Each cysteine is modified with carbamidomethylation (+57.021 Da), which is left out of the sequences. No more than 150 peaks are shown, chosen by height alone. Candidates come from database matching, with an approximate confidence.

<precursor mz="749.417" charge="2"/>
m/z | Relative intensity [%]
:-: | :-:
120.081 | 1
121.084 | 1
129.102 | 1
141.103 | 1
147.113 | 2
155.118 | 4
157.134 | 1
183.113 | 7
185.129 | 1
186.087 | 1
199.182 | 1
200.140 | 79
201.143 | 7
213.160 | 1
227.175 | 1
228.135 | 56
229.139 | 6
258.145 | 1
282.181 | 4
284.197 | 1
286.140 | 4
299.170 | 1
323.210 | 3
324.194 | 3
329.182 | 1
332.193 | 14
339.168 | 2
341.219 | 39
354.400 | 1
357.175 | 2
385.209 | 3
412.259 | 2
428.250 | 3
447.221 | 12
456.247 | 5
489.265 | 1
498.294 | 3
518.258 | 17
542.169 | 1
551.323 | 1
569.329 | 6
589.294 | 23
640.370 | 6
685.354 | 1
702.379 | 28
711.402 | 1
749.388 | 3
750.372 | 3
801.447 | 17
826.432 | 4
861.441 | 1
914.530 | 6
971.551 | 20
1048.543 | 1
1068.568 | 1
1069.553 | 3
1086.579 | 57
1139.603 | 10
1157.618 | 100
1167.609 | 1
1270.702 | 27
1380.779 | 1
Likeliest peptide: NLIAN(deam)GLVLAADGQK - firm, 99%
Modified residues: deamidation on N5
Chemical formula: C65H112N18O22
Calculated mass: 1496.8199 Da
Share of listed intensity explained: 89%
Bond coverage: 12 of 14
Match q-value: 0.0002
What each peak is: 1157.618 (y12) | 200.140 (a2) | 1086.579 (y11) | 228.135 (b2) | 341.219 (b3) | 702.379 (y7) | 1270.702 (y13) | 589.294 (y6) | 971.551 (y10) | 801.447 (y8) | 518.258 (y5) | 332.193 (y3) | 447.221 (y4) | 1139.603 (y12-H2O) | 201.143 (a2+i) | 914.530 (y9) | 229.139 (b2+i) | 286.140 (internal-N(deam)GL) | 324.194 (b3-NH3) | 1069.553 (y11-NH3) | 385.209 (internal-N(deam)GLV) | 323.210 (b3-H2O) | 412.259 (b4) | 147.113 (y1) | 357.175 (internal-IAN(deam)G) | 157.134 (internal-IA-CO) | 685.354 (y7-NH3) | 199.182 (internal-LI-CO) | 185.129 (internal-IA) | 1068.568 (y11-H2O) | 213.160 (internal-LV) | 129.102 (y1-H2O) | 186.087 (internal-GQ) | 227.175 (internal-LI) | 284.197 (internal-VLA) | 258.145 (y2-NH3)

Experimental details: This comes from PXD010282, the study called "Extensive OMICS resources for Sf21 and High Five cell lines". Species in the dataset: Spodoptera frugiperda and Trichoplusia ni. Sample details: strain: High Five; material: cells; extract: tryptic peptides, high pH reversed-phase prefractionated; method: MaxQuant Andromeda peak list, HCD FTMS. The protein sample was treated with trypsin for digestion. The peak lists were processed by MaxQuant, which moves fragments of known charge to their 1+ m/z.